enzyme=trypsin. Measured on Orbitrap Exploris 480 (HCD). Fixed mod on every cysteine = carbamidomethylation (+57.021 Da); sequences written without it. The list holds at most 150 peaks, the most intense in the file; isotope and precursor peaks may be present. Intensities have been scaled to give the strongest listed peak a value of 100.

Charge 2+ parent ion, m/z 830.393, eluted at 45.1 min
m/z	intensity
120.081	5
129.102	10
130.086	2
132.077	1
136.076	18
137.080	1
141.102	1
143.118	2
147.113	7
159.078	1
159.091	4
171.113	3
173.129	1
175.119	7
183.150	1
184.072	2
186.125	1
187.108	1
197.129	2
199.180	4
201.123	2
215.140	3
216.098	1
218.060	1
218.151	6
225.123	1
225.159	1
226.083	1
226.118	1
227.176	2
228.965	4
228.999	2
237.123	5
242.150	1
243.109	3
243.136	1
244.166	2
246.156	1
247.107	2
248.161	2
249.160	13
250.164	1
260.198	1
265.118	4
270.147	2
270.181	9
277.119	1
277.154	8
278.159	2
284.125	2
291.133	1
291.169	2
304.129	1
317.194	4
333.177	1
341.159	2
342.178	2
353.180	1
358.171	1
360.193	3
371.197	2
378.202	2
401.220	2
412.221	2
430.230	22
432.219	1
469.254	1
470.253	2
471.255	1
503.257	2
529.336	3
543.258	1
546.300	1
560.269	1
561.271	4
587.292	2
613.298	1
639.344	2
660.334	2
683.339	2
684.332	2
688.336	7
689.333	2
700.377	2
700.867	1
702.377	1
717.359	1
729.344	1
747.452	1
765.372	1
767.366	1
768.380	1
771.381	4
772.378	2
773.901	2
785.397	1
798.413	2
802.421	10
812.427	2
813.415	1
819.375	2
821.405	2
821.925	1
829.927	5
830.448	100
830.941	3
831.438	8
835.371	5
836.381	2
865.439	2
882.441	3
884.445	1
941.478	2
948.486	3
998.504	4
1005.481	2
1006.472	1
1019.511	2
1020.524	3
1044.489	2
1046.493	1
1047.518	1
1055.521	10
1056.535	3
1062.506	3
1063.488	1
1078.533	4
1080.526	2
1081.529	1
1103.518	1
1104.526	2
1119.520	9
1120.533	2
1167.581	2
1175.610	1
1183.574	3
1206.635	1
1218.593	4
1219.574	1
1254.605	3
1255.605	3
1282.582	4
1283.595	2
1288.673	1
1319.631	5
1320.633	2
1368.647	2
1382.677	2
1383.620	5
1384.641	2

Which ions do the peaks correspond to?
175.12: y1 +R; 246.16: y2 +A; 317.19: y3 +A; 432.22: y4 +D; 503.26: y5 +A; 688.34: y7 +GQ; 835.37: y8 +M(+15.99); 1005.48: y10 +GI; 1062.51: y11 +G; 1119.52: y12 +G; 560.27: y12++; 1282.58: y13 +Y; 1383.62: y14 +T; 277.15: b2 +IY; 378.20: b3 +T; 941.48: y10-CH4SO; 998.50: y11-CH4SO; 1044.49: y11-H2O; 1055.52: y12-CH4SO; 1218.59: y13-CH4SO; 1319.63: y14-CH4SO; 360.19: b3-H2O; 249.16: a2; 136.08: immonium Y; 137.08: immonium Y 13C; 250.16: a2 13C; 278.16: b2 13C; 836.38: y8 13C; 1283.60: y13 13C; 1320.63: y14-CH4SO 13C

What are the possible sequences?
IYTYGGGIM(+15.99)GQADAAR
ID confidence: firm, 99%

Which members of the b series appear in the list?
b2 and b3.

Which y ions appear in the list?
y1, y2, y3, y4, y5, y7, y8, y10, y11, y12, y13 and y14.

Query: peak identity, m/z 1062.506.
The ion y11 accounts for m/z 1062.506: the last 11 residues (GGIMGQADAAR), charge 1+.